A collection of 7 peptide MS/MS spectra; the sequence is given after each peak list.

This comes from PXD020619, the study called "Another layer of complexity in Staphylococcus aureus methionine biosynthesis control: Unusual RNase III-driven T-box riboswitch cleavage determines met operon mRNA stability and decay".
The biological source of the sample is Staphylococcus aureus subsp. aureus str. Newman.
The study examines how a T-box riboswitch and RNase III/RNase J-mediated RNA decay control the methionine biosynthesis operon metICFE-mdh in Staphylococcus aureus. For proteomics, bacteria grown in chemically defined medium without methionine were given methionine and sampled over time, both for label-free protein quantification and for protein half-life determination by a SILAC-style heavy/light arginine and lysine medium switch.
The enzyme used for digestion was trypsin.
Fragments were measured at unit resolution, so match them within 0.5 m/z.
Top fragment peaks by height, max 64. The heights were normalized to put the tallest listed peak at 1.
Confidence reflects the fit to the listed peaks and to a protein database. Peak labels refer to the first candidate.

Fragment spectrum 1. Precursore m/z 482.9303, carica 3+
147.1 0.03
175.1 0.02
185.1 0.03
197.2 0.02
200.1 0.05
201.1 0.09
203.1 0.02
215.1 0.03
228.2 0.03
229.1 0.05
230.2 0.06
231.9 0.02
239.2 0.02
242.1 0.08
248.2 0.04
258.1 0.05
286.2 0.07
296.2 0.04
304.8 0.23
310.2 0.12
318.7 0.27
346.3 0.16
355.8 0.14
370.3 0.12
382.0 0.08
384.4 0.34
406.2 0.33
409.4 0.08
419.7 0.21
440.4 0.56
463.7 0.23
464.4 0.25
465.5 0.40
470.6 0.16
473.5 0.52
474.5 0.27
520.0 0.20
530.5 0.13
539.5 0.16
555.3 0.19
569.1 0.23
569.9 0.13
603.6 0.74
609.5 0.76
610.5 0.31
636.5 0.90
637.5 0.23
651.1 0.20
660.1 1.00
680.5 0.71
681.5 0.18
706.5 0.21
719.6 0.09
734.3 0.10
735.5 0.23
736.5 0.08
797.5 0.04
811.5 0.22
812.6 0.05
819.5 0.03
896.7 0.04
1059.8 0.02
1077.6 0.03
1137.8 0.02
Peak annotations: 147.1 -> y1 | 242.1 -> b3 | 310.2 -> y2 | 318.7 -> b6²⁺ | 370.3 -> b4 | 384.4 -> b7²⁺ | 406.2 -> y7²⁺ | 409.4 -> y3 | 419.7 -> b8²⁺ | 440.4 -> y11³⁺ | 463.7 -> b9²⁺ | 464.4 -> y12³⁺ | 520.0 -> b10²⁺ | 530.5 -> y9-H2O²⁺ | 539.5 -> y9²⁺ | 603.6 -> y10²⁺ | 609.5 -> y5 | 610.5 -> y5 13C | 636.5 -> b6 | 637.5 -> b6 13C | 651.1 -> b12²⁺ or y11-H2O²⁺ | 660.1 -> y11²⁺ | 680.5 -> y6 | 681.5 -> y6 13C | 811.5 -> y7 | 812.6 -> y7 13C | 1077.6 -> y9 | 1137.8 -> b11
Interpretation: GAIKEHMASLVYK (firm, 99%)
Observed mass: 1445.769 Da
Order not fixed by the main ion series: E5-H6

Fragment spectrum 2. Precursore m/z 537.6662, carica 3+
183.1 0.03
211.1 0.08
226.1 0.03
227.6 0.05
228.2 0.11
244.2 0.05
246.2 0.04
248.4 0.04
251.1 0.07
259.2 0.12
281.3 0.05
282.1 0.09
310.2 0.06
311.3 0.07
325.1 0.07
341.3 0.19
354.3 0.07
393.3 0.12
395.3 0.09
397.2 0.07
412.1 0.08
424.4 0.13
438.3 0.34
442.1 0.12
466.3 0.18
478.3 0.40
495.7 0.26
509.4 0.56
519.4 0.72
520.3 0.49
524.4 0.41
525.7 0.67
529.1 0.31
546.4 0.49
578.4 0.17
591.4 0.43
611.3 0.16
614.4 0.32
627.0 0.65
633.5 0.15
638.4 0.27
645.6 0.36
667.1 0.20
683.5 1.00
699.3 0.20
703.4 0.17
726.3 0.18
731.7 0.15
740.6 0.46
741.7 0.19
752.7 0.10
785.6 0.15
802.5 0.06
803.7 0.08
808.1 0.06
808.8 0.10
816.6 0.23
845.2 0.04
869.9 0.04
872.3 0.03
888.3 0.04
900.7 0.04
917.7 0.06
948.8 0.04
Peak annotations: 228.2 -> b2 | 246.2 -> y2 | 341.3 -> b3 | 393.3 -> y9-H2O²⁺ | 395.3 -> b4-NH3 | 424.4 -> b9-H2O²⁺ | 524.4 -> b11-H2O²⁺ | 546.4 -> y6 | 638.4 -> b6 | 645.6 -> y7 | 683.5 -> b15²⁺ | 803.7 -> y9
Interpretation: LNIALLGLGTVGSGVVK (firm, 99%)
Observed mass: 1609.977 Da
Order not fixed by the main ion series: L1-N2, A4-L6, G7-L8, G9-T10, G12-V15, V16-K17

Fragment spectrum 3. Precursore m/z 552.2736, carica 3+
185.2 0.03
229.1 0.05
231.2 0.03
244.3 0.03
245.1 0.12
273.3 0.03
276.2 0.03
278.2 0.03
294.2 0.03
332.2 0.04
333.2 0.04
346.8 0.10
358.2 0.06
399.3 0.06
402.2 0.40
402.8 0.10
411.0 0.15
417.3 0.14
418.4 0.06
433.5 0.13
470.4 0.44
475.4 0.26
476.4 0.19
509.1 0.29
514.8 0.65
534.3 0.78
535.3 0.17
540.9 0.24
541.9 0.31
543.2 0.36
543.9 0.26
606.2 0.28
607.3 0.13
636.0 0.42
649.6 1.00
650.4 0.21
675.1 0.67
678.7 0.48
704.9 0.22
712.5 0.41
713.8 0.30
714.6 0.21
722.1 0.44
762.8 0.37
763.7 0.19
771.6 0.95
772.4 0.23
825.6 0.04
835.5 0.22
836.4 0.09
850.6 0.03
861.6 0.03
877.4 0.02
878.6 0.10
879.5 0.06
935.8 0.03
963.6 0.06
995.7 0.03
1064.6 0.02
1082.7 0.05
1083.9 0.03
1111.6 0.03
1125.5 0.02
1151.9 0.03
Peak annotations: 273.3 -> y5²⁺ | 346.8 -> y6²⁺ | 358.2 -> b3 | 399.3 -> y4-H2O | 411.0 -> y7²⁺ | 417.3 -> y4 | 433.5 -> y11³⁺ | 514.8 -> y13³⁺ | 541.9 -> y9²⁺ | 606.2 -> y10²⁺ | 649.6 -> y11²⁺ | 771.6 -> y13²⁺ | 835.5 -> b7 | 836.4 -> b7 13C | 963.6 -> b8 | 1064.6 -> y9-H2O | 1082.7 -> y9 | 1083.9 -> y9 13C
Interpretation: [Acetyl]-ADESKFDQFKGNVK (firm, 99%)
Observed mass: 1653.799 Da
Order not fixed by the main ion series: D2-E3, F6-D7, G11-K14

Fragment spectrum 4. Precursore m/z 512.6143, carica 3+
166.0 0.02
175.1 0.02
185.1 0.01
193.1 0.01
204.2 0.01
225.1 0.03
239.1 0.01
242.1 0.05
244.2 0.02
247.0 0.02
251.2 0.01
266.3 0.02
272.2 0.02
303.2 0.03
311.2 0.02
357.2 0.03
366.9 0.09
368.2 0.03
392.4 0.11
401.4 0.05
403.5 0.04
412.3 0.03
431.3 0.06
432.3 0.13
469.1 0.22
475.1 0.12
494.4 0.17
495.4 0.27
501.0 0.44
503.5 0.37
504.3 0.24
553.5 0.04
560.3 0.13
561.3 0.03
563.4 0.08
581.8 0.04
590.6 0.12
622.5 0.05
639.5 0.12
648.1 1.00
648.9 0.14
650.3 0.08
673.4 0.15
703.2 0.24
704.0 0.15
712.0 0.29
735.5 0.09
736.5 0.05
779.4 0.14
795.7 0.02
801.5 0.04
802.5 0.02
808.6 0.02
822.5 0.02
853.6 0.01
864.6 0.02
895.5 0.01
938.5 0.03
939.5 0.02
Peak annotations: 175.1 -> y1 | 225.1 -> b2-NH3 | 242.1 -> b2 | 303.2 -> y2 | 357.2 -> b3 | 392.4 -> y6-H2O²⁺ | 401.4 -> y6²⁺ | 431.3 -> y3 | 432.3 -> b7²⁺ or y10³⁺ | 475.1 -> y11³⁺ | 553.5 -> b9²⁺ | 560.3 -> y4 | 561.3 -> y4 13C | 590.6 -> y9²⁺ | 648.1 -> y10²⁺ | 673.4 -> y5 | 712.0 -> y11²⁺ | 735.5 -> b6 | 736.5 -> b6 13C | 801.5 -> y6 | 802.5 -> y6 13C | 938.5 -> y7 | 939.5 -> y7 13C
Interpretation: IQDKIHQIEQQR (firm, 99%)
Observed mass: 1534.821 Da
Order not fixed by the main ion series: K4-I5

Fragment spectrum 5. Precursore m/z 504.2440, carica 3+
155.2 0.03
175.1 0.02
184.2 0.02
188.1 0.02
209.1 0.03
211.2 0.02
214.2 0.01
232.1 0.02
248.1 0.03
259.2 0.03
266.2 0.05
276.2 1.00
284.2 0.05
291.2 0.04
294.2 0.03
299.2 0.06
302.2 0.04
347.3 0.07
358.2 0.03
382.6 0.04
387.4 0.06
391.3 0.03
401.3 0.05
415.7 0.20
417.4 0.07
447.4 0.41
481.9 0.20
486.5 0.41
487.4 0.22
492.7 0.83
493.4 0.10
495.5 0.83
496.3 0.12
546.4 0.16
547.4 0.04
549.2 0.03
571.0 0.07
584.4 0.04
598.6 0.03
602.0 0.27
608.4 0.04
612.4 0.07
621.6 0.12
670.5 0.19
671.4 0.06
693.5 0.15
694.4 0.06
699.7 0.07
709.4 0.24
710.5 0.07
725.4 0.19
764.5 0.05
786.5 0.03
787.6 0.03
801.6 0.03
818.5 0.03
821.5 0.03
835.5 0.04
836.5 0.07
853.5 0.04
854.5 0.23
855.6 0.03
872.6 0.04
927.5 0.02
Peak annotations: 175.1 -> y1 | 291.2 -> b3-H2O | 417.4 -> y3 | 447.4 -> y10³⁺ | 546.4 -> y4 | 547.4 -> y4 13C | 584.4 -> b5 | 602.0 -> y9²⁺ | 670.5 -> y10²⁺ | 693.5 -> y5 | 694.4 -> y5 13C | 764.5 -> y6 | 818.5 -> b7 | 927.5 -> y7
Interpretation: GNHFQYAFENKR (good, 90%)
Observed mass: 1509.710 Da
Order not fixed by the main ion series: G1-N2, F4-Q5, N10-K11

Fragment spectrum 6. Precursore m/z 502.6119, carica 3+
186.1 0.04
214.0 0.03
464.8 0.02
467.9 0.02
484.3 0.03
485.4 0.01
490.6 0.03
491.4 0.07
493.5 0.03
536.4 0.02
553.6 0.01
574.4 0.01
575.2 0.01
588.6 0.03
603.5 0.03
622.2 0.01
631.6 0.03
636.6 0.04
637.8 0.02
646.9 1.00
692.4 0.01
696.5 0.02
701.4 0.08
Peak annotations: 186.1 -> a2 | 214.0 -> b2 | 464.8 -> y12³⁺ | 603.5 -> y10²⁺ | 646.9 -> y11²⁺
Interpretation: NVSVKVDEVEFIK (good, 90%)
Observed mass: 1504.814 Da
Order not fixed by the main ion series: V4-K13

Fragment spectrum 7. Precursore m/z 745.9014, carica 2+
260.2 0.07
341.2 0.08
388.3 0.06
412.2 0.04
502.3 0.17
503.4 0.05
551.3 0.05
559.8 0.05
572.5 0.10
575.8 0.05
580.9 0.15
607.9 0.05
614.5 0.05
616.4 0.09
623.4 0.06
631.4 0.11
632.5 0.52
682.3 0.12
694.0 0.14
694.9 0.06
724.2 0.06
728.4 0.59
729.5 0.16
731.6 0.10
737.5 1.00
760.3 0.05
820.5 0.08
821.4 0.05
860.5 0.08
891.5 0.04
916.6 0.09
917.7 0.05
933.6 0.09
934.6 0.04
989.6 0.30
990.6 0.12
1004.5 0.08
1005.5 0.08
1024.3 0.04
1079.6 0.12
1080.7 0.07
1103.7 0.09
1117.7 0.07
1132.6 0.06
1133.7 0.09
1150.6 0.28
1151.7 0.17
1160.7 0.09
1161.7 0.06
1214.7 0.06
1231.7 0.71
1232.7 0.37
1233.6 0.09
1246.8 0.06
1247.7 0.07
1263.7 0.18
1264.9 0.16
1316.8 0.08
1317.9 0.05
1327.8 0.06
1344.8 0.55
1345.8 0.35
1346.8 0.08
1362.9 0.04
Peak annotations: 260.2 -> y2 | 341.2 -> b3 | 388.3 -> y4 | 412.2 -> b4 | 502.3 -> y5 | 503.4 -> y5 13C | 575.8 -> y10²⁺ | 580.9 -> b10²⁺ | 614.5 -> y6-NH3 | 616.4 -> b11²⁺ | 623.4 -> y11-H2O²⁺ | 631.4 -> y6 | 632.5 -> y11²⁺ | 731.6 -> b6 | 760.3 -> y7 | 860.5 -> b7 | 916.6 -> y8 | 917.7 -> y8 13C | 989.6 -> b8 | 990.6 -> b8 13C | 1079.6 -> y9 | 1080.7 -> y9 13C | 1103.7 -> b9 | 1133.7 -> y10-NH3 | 1150.6 -> y10 | 1151.7 -> y10 13C | 1160.7 -> b10 | 1161.7 -> b10 13C | 1214.7 -> b11-NH3 | 1231.7 -> b11 | 1232.7 -> b11 13C | 1246.8 -> y11-NH3 | 1263.7 -> y11 | 1264.9 -> y11 13C | 1316.8 -> a12 | 1327.8 -> b12-NH3 | 1344.8 -> b12 | 1345.8 -> b12 13C
Interpretation: NIIAYREENGAIK (firm, 99%)
Observed mass: 1489.788 Da
Order not fixed by the main ion series: N1-I2